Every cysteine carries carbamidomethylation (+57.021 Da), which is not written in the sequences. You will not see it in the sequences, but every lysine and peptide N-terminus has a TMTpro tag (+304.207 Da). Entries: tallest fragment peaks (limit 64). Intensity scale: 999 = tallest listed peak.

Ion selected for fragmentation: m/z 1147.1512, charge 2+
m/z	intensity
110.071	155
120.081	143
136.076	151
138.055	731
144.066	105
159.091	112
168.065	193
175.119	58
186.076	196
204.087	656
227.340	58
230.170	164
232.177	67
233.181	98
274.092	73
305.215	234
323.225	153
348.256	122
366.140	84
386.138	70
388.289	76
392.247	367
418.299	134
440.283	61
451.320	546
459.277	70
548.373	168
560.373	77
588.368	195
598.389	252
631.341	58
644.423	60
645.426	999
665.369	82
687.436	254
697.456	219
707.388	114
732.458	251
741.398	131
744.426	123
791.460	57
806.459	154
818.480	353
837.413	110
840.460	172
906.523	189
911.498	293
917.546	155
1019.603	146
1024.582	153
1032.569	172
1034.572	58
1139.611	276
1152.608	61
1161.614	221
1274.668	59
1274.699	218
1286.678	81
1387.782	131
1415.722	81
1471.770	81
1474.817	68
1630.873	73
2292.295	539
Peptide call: SPVVMVDEILSSSPPK, 99%
Elemental formula: C90[13C]14H175N19[15N]4O31S
Explained intensity: 41%
Backbone bonds with an ion: 14 of 15
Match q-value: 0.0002
Species: Rattus norvegicus
Interpreted peaks:
110.071	155	n/a
120.081	143	n/a
136.076	151	n/a
138.055	731	n/a
144.066	105	n/a
159.091	112	n/a
168.065	193	n/a
175.119	58	n/a
186.076	196	n/a
204.087	656	n/a
227.340	58	n/a
230.170	164	n/a
232.177	67	n/a
233.181	98	n/a
274.092	73	n/a
305.215	234	tag ion
323.225	153	n/a
348.256	122	n/a
366.140	84	n/a
386.138	70	n/a
388.289	76	n/a
392.247	367	b1
418.299	134	n/a
440.283	61	n/a
451.320	546	y1
459.277	70	n/a
548.373	168	y2
560.373	77	a3
588.368	195	b3
598.389	252	n/a
631.341	58	n/a
644.423	60	n/a
645.426	999	y3
665.369	82	n/a
687.436	254	b4
697.456	219	n/a
707.388	114	n/a
732.458	251	y4
741.398	131	n/a
744.426	123	n/a
791.460	57	n/a
806.459	154	n/a
818.480	353	b5
837.413	110	n/a
840.460	172	n/a
906.523	189	y6
911.498	293	n/a
917.546	155	b6
1019.603	146	y7
1024.582	153	n/a
1032.569	172	b7
1034.572	58	n/a
1139.611	276	n/a
1152.608	61	n/a
1161.614	221	b8
1274.668	59	n/a
1274.699	218	b9
1286.678	81	n/a
1387.782	131	b10
1415.722	81	n/a
1471.770	81	n/a
1474.817	68	b11
1630.873	73	b13-18
2292.295	539	n/a

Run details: The sample was prepared from Rattus norvegicus. Experimental condition: material: hippocampus; time: aged (70 weeks old at start); tmt mix: ethanol gavage and water gavage rats; fraction: 8. Proteolysis: trypsin. MS instrument: Q Exactive HF.